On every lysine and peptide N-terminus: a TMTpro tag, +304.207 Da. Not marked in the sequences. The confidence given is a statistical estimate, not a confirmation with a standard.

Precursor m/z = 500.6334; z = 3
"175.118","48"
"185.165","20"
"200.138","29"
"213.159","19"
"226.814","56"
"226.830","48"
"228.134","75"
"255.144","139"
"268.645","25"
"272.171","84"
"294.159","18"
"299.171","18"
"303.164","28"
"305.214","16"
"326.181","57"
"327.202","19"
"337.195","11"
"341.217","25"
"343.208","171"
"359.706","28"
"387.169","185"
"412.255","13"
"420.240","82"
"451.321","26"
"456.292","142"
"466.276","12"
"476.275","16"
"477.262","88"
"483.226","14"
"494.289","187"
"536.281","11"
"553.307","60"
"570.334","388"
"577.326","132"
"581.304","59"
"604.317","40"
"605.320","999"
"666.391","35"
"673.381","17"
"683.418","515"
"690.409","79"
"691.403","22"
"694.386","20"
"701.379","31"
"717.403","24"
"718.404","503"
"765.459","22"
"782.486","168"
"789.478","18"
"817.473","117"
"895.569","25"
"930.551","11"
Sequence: DGQIVLNIAPR
Match confidence: 0.99
PTMs: only the fixed ones | Calculated mass: 1498.8792 Da | Precursor error: -0.6 ppm | Backbone bonds with an ion: 10 of 10 | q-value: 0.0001 | Measured neutral mass: 1498.878 Da | Order not shown by the fragments: none
Peak assignments:
605.320,b3
683.418,y6
718.404,b4
570.334,y5
343.208,y3
782.486,y7
456.292,y4
255.144,y2-NH3
577.326,a3
817.473,b5
477.262,b2
272.171,y2
420.240,b1
690.409,a4
228.134,internal-LN
553.307,y5-NH3
326.181,y3-NH3
175.118,y1
666.391,y6-NH3
701.379,b4-NH3
200.138,internal-LN-CO
895.569,y8
341.217,internal-QIV
765.459,y7-NH3
185.165,internal-IV-CO
213.159,internal-IV
327.202,internal-VLN
789.478,a5
299.171,internal-GQI
305.214,intact tag
412.255,internal-LNIA
930.551,b6

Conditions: Proteins were proteolysed with trypsin. Acquisition was done on Orbitrap Fusion Lumos.